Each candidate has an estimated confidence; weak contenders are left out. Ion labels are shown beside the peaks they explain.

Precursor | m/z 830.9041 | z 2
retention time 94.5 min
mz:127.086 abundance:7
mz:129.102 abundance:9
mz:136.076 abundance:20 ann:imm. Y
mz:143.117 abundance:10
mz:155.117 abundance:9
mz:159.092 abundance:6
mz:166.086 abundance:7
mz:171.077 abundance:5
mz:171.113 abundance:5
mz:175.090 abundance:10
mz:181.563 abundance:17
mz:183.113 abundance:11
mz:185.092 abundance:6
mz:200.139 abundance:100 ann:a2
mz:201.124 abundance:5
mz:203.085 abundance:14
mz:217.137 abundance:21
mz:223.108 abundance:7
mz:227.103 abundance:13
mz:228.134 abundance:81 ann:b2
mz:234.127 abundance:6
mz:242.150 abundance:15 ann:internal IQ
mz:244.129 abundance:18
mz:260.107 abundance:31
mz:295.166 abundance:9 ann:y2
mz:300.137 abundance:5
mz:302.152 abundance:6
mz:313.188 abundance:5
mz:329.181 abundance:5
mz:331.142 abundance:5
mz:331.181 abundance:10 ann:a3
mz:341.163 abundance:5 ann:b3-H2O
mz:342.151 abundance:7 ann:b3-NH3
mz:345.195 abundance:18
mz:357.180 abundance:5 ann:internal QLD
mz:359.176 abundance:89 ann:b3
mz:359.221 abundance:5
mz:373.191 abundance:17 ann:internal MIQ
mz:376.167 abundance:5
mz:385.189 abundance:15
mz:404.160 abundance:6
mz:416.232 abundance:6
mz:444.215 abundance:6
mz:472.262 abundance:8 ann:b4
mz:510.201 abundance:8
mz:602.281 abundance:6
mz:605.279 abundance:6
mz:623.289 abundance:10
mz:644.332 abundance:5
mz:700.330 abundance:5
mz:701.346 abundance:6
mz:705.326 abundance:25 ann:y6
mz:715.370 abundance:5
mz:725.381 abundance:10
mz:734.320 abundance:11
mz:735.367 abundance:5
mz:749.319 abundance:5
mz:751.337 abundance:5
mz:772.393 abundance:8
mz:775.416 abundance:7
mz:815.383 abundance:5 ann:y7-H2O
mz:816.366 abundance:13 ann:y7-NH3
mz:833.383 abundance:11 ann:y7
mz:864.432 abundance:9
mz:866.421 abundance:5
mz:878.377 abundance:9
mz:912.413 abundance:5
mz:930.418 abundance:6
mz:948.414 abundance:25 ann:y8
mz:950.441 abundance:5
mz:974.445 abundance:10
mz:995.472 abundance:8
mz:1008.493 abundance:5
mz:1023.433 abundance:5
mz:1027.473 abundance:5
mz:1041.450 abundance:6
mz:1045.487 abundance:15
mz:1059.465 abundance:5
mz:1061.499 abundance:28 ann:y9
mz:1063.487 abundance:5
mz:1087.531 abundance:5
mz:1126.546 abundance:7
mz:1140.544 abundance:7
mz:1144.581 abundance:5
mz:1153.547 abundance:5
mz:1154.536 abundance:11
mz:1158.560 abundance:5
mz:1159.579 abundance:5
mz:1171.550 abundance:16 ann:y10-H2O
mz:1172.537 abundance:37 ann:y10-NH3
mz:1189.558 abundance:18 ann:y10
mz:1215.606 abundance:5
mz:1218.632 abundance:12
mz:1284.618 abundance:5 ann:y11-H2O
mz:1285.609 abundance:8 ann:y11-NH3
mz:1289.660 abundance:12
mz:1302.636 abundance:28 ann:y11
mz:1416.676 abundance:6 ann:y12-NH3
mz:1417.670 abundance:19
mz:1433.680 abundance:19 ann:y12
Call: NLMIQLDQHEGSYL (secure)
PTMs: none
Elemental formula: C72H113N19O24S
Monoisotopic mass: 1659.7927 Da
Precursor mass error: +0.6 ppm
Bonds covered: 8 of 13
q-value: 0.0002
Measured neutral mass: 1659.794 Da

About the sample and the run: Organism: Homo sapiens. The digest was prepared with chymotrypsin. Mass spectrometer Orbitrap Eclipse, fragmentation HCD.